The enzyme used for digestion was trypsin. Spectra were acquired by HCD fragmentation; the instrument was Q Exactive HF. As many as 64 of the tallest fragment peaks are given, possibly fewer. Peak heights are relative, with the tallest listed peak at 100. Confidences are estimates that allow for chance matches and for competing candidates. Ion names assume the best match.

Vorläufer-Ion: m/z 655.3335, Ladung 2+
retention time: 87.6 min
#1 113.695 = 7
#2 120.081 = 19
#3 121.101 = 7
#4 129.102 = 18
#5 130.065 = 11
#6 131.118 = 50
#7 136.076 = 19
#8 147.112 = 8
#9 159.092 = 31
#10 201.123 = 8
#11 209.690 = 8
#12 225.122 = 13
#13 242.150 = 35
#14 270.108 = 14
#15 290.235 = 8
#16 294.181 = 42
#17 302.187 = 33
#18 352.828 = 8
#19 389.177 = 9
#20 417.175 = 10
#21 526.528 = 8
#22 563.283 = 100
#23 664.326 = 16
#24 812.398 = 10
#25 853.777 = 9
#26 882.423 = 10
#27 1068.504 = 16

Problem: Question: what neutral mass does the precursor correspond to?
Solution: With 1.00728 as the proton mass, (m/z − 1.00728) × 2 = 1308.652 Da.

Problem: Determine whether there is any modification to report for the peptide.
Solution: None.

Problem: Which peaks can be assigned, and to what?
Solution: y5 563.28 | y2 294.18 | b2 242.15 | imm. W 159.09 | imm. F 120.08 | y1-H2O 129.10 | y6 664.33 | y9 1068.50 | int. PGD 270.11 | b2-NH3 225.12 | int. PGDF 417.18 | y8 882.42 | y1 147.11

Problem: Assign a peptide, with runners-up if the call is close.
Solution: IQWAFTPGDFK (confident, 99%)

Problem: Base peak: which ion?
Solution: The ion at m/z 563.283 is y5, corresponding to the last 5 residues (PGDFK), charge 1+.

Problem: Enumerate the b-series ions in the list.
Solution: b2.